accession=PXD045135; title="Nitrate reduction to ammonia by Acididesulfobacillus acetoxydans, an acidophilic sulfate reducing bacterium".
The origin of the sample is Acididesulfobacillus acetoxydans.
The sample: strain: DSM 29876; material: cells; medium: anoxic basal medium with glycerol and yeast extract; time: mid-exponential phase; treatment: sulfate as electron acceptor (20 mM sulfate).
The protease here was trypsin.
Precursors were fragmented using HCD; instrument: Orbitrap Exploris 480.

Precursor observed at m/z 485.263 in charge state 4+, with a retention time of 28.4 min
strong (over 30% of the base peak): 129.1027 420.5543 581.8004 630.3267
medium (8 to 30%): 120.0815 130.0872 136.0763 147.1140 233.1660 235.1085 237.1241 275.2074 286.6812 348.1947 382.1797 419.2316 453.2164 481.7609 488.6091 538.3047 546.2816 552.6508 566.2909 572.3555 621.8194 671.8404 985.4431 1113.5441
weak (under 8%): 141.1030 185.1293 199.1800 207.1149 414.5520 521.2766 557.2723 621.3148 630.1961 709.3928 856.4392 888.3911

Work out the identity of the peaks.
120.0815: imm. F; 129.1027: y1-H2O; 130.0872: y1-NH3; 136.0763: imm. Y; 147.1140: y1; 185.1293: internal AL; 207.1149: a2; 235.1085: b2; 275.2074: y2; 348.1947: b3; 419.2316: b4; 420.5543: y11^3; 481.7609: y8^2; 546.2816: y9^2; 581.8004: y10^2; 621.3148: y11-H2O^2; 621.8194: y11-NH3^2; 630.3267: y11^2

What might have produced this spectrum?
YALAFIPAEARAEMEKK [99%]

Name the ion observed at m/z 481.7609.
The peak at m/z 481.7609 is assigned to y8^2, which represents the last 8 residues (ARAEMEKK), charge 2+.